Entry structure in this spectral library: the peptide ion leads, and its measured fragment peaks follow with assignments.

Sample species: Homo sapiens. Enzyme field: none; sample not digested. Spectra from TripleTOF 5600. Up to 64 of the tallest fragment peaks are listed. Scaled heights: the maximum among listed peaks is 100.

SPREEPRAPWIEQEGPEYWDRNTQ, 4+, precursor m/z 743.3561
136.076 42 Y immonium
147.077 13 y1+
227.100 18 internal-EP
227.109 13 b4-NH3++
518.272 23 y4+
599.260 14
599.279 26 b5+
599.290 22
633.284 16 y10++
633.296 46 y5+
633.309 41
633.323 15
660.353 15 b11++
724.884 21 b12++
788.909 20 b13++
819.351 21
819.360 24
819.371 48 y6+
819.382 59
819.398 22
819.406 28
853.416 28 b14++
853.429 31
881.947 45 b15++
881.962 20
906.451 17 b8-NH3+
982.423 33
982.437 43 y7+
982.446 27
982.456 25
982.476 14
1206.604 18 b10+
1206.639 14
1208.525 28
1208.541 16 y9+
1291.682 14 a11+
1291.723 14
1319.672 18 b11+
1319.716 27
1448.718 26 b12+
1448.739 52
1576.765 15
1576.788 34 b13+
1677.852 38 a14+
1705.803 34 b14+
1705.888 29
1744.850 20 b15-H2O+
1762.819 42
1762.836 52
1762.863 100 b15+
1959.927 15
1959.959 14
1987.900 30
1987.946 55
1987.970 42
1988.007 21
1988.993 33 b17+
2151.009 14
2151.028 22
2226.124 13
2722.310 20
2823.348 31
2951.385 18
2951.413 13
Posterior probability: 0.99

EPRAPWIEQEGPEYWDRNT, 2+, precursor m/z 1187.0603
136.076 13 Y immonium
195.076 8
209.092 9 b2-H2O+
237.136 18
256.149 16
284.132 9
319.104 9
319.122 11
335.131 8
383.203 18 b3+
390.212 32 y3+
390.229 9
395.159 8
421.226 7
431.189 8
453.196 9
547.219 10
563.303 8
565.273 10
567.277 12
579.305 12
621.275 11 internal-YWDR
673.264 9
691.314 9 y5+
702.325 8
850.444 9 b7+
850.473 13
853.371 9
961.480 8 b8-H2O+
988.418 7
1072.027 9
1075.506 14
1091.524 11
1091.544 18
1107.595 11 b9+
1122.520 67 y18++
1122.543 100
1122.557 74
1122.585 33
1136.480 9
1136.498 17
1137.483 10 y9+
1137.517 26
1137.531 14
1178.042 55 precursor-H2O++
1178.057 31
1178.086 19
1178.106 12
1208.614 9
1217.576 8
1293.589 12 b11+
1377.599 12 y11-NH3+
1394.613 15 y11+
2124.022 17
2145.982 14
2165.059 12
2354.132 24
2361.360 9
2372.019 21
2372.202 67
2373.170 18
2373.236 27
2585.277 12
2778.326 15
Posterior probability: 0.99